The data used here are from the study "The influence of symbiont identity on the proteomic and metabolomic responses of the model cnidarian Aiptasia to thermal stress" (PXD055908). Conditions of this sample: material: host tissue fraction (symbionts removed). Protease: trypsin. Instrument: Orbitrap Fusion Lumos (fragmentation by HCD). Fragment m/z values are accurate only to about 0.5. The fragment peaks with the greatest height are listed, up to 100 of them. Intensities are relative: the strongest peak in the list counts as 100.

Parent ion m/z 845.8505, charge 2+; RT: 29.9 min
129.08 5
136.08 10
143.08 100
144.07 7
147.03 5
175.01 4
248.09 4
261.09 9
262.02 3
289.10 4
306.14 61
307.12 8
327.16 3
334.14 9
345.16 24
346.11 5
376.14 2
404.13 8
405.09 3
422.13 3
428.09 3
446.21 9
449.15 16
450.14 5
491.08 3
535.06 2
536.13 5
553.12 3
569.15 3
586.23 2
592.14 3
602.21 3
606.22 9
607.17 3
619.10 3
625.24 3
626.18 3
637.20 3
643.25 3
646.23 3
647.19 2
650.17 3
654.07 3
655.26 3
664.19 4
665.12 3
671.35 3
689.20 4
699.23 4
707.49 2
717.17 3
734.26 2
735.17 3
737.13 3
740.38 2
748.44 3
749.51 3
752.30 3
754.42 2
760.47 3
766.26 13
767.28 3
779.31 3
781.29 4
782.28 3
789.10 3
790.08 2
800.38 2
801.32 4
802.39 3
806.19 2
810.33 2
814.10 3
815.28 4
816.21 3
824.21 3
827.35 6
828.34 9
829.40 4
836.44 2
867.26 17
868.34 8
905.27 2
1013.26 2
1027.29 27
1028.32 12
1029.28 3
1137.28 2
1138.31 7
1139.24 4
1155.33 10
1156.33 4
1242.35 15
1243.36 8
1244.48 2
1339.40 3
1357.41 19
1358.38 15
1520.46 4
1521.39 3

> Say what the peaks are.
[(147.03, "y1 +K"), (248.09, "y2 +T"), (345.16, "y3 +P"), (446.21, "y4 +T"), (606.22, "y5 +C[Carbamidomethyl]"), (766.26, "y6 +C[Carbamidomethyl]"), (867.26, "y7 +T"), (1027.29, "y8 +C[Carbamidomethyl]"), (1155.33, "y9 +Q"), (1242.35, "y10 +S"), (1357.41, "y11 +D"), (1520.46, "y12 +Y"), (334.14, "b2 +[Carbamidomethyl]-LY"), (449.15, "b3 +D"), (536.13, "b4 +S"), (664.19, "b5 +Q"), (824.21, "b6 +C[Carbamidomethyl]"), (129.08, "y1-H2O"), (327.16, "y3-H2O"), (1339.40, "y11-H2O"), (646.23, "b5-H2O"), (806.19, "b6-H2O"), (143.08, "a1"), (306.14, "a2"), (136.08, "imm Y"), (450.14, "b3 isotope"), (607.17, "y5 isotope"), (767.28, "y6 isotope"), (868.34, "y7 isotope"), (1028.32, "y8 isotope"), (1156.33, "y9 isotope"), (1243.36, "y10 isotope"), (1358.38, "y11 isotope"), (1521.39, "y12 isotope")]

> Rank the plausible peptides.
[Carbamidomethyl]-LYDSQC[Carbamidomethyl]TC[Carbamidomethyl]C[Carbamidomethyl]TPTK - good

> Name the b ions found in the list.
b2, b3, b4, b5 and b6.